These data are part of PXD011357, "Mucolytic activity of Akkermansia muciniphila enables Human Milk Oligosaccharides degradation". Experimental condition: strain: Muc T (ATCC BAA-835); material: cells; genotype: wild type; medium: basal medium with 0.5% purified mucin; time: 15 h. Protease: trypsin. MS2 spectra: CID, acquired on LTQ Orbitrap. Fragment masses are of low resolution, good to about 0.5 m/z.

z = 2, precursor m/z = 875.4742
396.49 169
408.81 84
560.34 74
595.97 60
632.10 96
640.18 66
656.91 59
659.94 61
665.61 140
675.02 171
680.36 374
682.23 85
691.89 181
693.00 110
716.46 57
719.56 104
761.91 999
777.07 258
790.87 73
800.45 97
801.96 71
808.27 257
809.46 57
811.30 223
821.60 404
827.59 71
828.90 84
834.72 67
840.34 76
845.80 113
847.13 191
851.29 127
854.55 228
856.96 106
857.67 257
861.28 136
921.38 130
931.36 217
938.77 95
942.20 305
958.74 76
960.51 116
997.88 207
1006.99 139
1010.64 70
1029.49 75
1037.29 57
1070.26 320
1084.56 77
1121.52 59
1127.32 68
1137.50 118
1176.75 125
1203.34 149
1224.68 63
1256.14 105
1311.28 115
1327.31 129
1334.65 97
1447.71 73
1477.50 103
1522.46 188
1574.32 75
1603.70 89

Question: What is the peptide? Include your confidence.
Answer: NLPEVLYLQGEAYLK
Confidence in the match: high, 99%
Other candidates: none in contention

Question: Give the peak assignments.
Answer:
680.36 y6
808.27 y7
921.38 y8
1522.46 y13
761.91 y13 2+
942.20 b8
1070.26 b9
1127.32 b10
1327.31 b12
1603.70 b14
809.46 y7 isotope

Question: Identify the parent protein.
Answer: Tetratricopeptide TPR_2 repeat protein (Amuc_0544, B2UP12), residues 942 to 956.

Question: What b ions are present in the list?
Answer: b8, b9, b10, b12 and b14.

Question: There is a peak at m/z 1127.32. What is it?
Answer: m/z 1127.32 is assigned as b10, that is, the first 10 residues (NLPEVLYLQG), charge 1+.

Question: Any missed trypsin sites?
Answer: The peptide contains none.